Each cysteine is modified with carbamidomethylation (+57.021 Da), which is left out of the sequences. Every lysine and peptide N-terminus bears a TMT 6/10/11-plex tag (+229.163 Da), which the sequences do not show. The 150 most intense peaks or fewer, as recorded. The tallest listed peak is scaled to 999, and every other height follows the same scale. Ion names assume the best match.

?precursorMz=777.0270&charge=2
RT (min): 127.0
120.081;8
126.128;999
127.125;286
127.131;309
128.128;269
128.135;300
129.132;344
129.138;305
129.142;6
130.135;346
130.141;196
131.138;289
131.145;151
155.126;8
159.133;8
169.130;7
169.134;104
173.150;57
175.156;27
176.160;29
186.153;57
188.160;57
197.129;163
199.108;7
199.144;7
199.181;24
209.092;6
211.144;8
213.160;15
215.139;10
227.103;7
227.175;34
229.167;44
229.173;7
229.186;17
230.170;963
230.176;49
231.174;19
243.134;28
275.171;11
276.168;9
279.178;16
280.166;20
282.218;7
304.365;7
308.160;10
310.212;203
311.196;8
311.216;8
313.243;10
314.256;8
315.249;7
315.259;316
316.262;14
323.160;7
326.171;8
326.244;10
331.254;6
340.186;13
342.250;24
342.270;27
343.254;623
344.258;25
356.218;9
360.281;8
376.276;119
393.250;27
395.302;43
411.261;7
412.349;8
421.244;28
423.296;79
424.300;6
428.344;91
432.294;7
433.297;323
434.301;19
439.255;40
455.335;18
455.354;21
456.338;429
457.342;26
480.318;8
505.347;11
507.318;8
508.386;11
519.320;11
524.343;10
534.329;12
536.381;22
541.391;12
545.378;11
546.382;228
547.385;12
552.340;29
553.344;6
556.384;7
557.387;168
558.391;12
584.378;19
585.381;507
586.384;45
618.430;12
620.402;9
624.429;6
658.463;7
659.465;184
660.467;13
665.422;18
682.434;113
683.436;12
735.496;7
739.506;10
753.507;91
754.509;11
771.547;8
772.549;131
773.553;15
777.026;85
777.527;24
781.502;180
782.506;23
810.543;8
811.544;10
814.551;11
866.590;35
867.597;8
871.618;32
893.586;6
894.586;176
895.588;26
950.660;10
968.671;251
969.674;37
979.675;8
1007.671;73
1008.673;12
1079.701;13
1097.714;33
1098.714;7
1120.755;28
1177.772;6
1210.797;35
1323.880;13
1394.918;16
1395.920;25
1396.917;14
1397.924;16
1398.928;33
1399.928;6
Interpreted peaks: reporter 126.128 | reporter 127.125 | reporter 127.131 | reporter 128.128 | reporter 128.135 | reporter 129.132 | reporter 129.138 | reporter 129.142 | reporter 130.135 | reporter 130.141 | reporter 131.138 | reporter 131.145 | internal PV-CO 169.134 | internal PV 197.129 | internal EP-CO 199.108 | internal LL-CO 199.181 | internal EP-H2O 209.092 | internal VL 213.160 | internal LE-CO 215.139 | internal EP 227.103 | internal LL 227.175 | intact tag 230.170 | intact tag iso1 231.174 | internal LE 243.134 | internal EPV-H2O 308.160 | internal PVL 310.212 | internal PVL iso1 311.216 | a1 315.259 | a1 iso1 316.262 | internal EPV 326.171 | internal VLL 326.244 | internal LEP 340.186 | b1 343.254 | b1 iso1 344.258 | y1 376.276 | internal PVLL 423.296 | internal PVLL iso1 424.300 | a2 428.344 | y2 433.297 | y2 iso1 434.301 | internal LEPV 439.255 | b2 456.338 | b2 iso1 457.342 | internal PVLLL 536.381 | y3 546.382 | y3 iso1 547.385 | a3 557.387 | a3 iso1 558.391 | b3 585.381 | b3 iso1 586.384 | y4 659.465 | y4 iso1 660.467 | b4 682.434 | b4 iso1 683.436 | a5 753.507 | a5 iso1 754.509 | y5 772.549 | y5 iso1 773.553 | prec²⁺ 777.026 | prec²⁺ iso1 777.527 | b5 781.502 | b5 iso1 782.506 | a6 866.590 | a6 iso1 867.597 | y6 871.618 | b6 894.586 | b6 iso1 895.588 | y7 968.671 | y7 iso1 969.674 | a7 979.675 | b7 1007.671 | b7 iso1 1008.673 | y8-H2O 1079.701 | y8 1097.714 | y8 iso1 1098.714 | b8 1120.755 | b9 1177.772 | y9 1210.797
Proposed peptide: LLEPVLLLGK - 99%
Mods: only the fixed ones; Molecular formula: C69[13C]8H135N13[15N]2O17; Theoretical neutral mass: 1552.0369 Da; Precursor mass error: +1.6 ppm; Matched intensity: 90%; Bonds covered: 9 of 9; Order not shown by the fragments: none

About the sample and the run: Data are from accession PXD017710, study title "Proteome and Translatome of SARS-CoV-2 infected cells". Species sampled: Homo sapiens. The sample: run type: fraction series; material: cells; fraction: 8. Digestion enzyme: trypsin. The peptide ions were fragmented by HCD; the mass spectrometer was Q Exactive HF.